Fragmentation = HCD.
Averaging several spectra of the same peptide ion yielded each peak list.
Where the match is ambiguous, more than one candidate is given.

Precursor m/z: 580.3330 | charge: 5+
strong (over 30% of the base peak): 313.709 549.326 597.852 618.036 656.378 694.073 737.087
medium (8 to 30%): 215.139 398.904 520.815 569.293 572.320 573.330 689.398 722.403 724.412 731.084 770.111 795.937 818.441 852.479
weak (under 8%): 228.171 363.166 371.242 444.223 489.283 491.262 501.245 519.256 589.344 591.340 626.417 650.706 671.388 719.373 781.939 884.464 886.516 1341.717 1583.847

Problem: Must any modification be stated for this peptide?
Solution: Yes, it has deamidation on N10.

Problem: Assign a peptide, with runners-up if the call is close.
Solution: VKGGFTVELN[+0.9840]GIRAFLPGSLVDVRPVR, probability 99%

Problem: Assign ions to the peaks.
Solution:
- 228.171: b2
- 313.709: y5²⁺
- 363.166: int GGFT
- 371.242: y3
- 398.904: y11³⁺
- 489.283: b5
- 520.815: y9²⁺
- 549.326: y10²⁺
- 569.293: int PGSLVD
- 572.320: b6-H2O
- 573.330: b6-H2O 13C
- 589.344: y11-NH3²⁺
- 597.852: y11²⁺
- 618.036: y17³⁺
- 656.378: y18³⁺
- 671.388: b7-H2O
- 689.398: b7
- 694.073: y19³⁺
- 722.403: b14²⁺
- 724.412: y6-NH3
- 737.087: y20³⁺
- 770.111: y21³⁺
- 795.937: b15²⁺
- 818.441: b8
- 852.479: b16²⁺

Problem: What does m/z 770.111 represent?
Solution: At m/z 770.111 the ion is y21³⁺, which denotes the last 21 residues (VELNGIRAFLPGSLVDVRPVR), charge 3+.

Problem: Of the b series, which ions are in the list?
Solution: b2, b5, b7, b8, b14, b15 and b16.